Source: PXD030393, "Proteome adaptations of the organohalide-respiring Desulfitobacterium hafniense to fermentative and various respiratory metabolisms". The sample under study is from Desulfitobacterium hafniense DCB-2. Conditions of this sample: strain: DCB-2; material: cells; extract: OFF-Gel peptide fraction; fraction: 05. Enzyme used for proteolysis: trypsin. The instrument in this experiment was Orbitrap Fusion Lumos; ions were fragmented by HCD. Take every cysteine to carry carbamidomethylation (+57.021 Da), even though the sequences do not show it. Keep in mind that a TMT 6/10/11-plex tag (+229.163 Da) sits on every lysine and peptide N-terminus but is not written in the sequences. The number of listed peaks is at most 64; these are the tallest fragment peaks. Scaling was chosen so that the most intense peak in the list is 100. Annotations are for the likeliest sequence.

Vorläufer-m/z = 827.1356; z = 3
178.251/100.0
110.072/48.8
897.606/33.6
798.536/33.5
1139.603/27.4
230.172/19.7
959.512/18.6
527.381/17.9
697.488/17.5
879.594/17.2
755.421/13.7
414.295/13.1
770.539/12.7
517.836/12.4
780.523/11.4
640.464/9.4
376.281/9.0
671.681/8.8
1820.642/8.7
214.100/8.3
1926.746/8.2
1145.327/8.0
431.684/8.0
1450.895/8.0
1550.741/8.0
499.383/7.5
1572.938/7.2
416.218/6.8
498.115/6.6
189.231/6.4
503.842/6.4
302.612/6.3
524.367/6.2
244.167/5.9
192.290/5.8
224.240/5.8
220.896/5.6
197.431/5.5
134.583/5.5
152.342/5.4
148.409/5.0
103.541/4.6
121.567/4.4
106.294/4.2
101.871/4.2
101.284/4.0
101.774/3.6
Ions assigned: imm H 110.072 | cleaved tag 230.172 | y1 376.281 | b2 414.295 | a3 499.383 | b8^2 517.836 | b3 527.381 | b4 640.464 | b5 697.488 | y4 755.421 | a6 770.539 | b6-H2O 780.523 | b6 798.536 | b7-H2O 879.594 | b7 897.606 | y6 959.512 | y8-CH4SO 1139.603
Peptide call: LAIIGTVHIEPM(ox)GFYSEK, probability 0.99
Calculated monoisotopic mass: 2478.3598 Da; Share of listed intensity explained: 53%; Cleavages seen: 10 of 17; Protein match: Lipoprotein (Dhaf_1485, B8FP12); Neutral mass: 2478.385 Da; Residues the ladder does not order: L1-A2, I9-M12, G13-F14, Y15-E17